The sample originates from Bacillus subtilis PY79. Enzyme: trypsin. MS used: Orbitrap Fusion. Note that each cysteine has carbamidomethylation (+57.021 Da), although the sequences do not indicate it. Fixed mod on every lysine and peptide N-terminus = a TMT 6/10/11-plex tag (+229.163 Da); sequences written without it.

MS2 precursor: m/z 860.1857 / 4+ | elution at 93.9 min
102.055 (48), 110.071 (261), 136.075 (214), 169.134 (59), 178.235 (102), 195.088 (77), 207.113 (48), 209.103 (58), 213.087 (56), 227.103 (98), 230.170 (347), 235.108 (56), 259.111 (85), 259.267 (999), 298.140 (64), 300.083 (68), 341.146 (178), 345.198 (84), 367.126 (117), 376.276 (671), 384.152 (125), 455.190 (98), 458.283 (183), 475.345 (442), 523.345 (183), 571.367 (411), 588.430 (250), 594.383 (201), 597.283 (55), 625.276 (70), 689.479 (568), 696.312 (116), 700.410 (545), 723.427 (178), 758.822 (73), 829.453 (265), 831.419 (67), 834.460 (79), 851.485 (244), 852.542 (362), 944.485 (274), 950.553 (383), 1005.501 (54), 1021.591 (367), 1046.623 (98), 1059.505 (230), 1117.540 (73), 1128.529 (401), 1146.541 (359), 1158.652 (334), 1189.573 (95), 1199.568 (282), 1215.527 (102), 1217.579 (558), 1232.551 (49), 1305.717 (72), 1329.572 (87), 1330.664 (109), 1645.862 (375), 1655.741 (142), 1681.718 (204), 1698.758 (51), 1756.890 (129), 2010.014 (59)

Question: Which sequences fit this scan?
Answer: DILEEDDSAIVYAEPDQFHAVQEAFK (prob. 99%)

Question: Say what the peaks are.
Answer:
102.06 → E immonium
110.07 → H immonium
136.08 → Y immonium
207.11 → internal YA-CO
209.10 → internal HA
213.09 → internal PD
227.10 → internal EP
230.17 → cleaved tag
235.11 → internal YA
298.14 → internal AEP
341.15 → internal PDQ
345.20 → b1
376.28 → y1
458.28 → b2
523.35 → y2
571.37 → b3
594.38 → y3
625.28 → internal PDQFH
696.31 → internal PDQFHA
700.41 → b4
723.43 → y4
829.45 → b5
834.46 → y5-NH3
851.49 → y5
944.49 → b6
950.55 → y6
1021.59 → y7
1059.51 → b7
1128.53 → b8-H2O
1146.54 → b8
1158.65 → y8
1199.57 → b9-H2O
1217.58 → b9
1305.72 → y9
1330.66 → b10
1645.86 → y12
1756.89 → y13-H2O

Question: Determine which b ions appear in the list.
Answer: b1, b2, b3, b4, b5, b6, b7, b8, b9 and b10.

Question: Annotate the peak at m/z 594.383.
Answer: That's y3 at m/z 594.383, in other words the last 3 residues (AFK), charge 1+.

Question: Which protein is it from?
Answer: Probable transcriptional regulatory protein YeeI (yeeI, O31509), residues 160 to 185.